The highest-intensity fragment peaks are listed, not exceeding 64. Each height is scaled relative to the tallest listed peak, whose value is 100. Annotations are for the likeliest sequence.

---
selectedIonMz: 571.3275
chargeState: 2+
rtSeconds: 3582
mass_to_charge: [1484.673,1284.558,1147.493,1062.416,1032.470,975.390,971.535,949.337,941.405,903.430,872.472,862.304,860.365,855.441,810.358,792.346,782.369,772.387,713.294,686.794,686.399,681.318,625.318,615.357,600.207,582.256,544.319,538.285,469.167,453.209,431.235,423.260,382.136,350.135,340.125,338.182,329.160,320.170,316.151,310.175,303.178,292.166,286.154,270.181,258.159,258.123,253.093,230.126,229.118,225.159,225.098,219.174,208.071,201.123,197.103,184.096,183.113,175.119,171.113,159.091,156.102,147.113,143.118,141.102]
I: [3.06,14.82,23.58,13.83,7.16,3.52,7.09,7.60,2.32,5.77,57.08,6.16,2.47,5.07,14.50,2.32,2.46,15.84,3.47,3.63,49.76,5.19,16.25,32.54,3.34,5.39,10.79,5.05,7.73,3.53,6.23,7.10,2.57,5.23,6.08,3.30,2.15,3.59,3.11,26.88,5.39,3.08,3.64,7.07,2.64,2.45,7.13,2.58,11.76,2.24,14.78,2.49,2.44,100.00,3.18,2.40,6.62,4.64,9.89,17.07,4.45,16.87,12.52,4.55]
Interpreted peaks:
- y1 +R, 175.12
- y3 +GA, 303.18
- y4 +Q, 431.24
- y5 +L, 544.32
- y6 +A, 615.36
- y7 +A, 686.40
- y8 +W, 872.47
- y9 +V, 971.54
- b2 +GL, 171.11
- b3 +V, 270.18
- y3-17, 286.15
- y8-17, 855.44
- a2, 143.12
- int(WAA), 329.16
- Imm-W, 159.09
Top candidate: GLVWAALQGAR
Est. probability: 99%
Modified residues: none
Elemental formula: C52H84N16O13
Monoisotopic mass: 1140.6404 Da
Precursor mass error: +0.1 ppm
Bonds covered: 8 of 10
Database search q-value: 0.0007
Protein match: Laminin subunit alpha-5 (LAMA5, O15230)
Position in protein: 2584-2594
Measured neutral mass: 1140.640 Da

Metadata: Material from Homo sapiens was analysed. FFPE kidney sections; glomeruli laser-microdissected, heat-extracted in Tris/zwittergent, reduced (TCEP), alkylated, trypsin/LysC digested; nanoLC C18 80-min gradient, DDA on Orbitrap Exploris 480 or Q Exactive HF. Sample details: material: laser-microdissected glomeruli (FFPE kidney biopsy); clinical group: dense deposit disease. Protease: trypsin.